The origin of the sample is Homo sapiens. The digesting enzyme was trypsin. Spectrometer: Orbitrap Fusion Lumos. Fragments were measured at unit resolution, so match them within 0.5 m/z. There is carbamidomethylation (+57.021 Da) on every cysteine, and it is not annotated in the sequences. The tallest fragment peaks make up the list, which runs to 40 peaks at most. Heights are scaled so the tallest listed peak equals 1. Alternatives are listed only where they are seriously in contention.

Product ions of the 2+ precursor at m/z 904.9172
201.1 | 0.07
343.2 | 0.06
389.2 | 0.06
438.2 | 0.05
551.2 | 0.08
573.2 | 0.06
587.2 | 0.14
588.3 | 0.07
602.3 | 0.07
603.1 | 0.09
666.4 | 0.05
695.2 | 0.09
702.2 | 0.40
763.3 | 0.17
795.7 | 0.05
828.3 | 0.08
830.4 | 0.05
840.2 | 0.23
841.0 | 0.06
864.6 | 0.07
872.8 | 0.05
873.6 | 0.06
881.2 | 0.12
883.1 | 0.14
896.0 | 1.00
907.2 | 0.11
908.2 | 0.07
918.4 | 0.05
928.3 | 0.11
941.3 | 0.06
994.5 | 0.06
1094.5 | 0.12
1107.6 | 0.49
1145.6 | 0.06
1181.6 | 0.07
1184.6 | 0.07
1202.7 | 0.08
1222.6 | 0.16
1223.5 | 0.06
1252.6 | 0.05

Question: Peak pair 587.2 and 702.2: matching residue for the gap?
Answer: With a residue mass of 115.0, aspartate (D) matches the gap of 115.0.

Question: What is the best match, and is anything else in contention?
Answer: EGREDDLLWCATTSR (confidence 0.99)

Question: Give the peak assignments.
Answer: 343.2 b3, 587.2 b5, 588.3 b5 13C, 695.2 y6, 702.2 b6, 840.2 y14++, 881.2 y7, 896.0 precursor-H2O++, 928.3 b8, 994.5 y8, 1107.6 y9, 1222.6 y10, 1223.5 y10 13C

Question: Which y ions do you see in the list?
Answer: y6, y7, y8, y9, y10 and y14.

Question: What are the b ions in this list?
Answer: b3, b5, b6 and b8.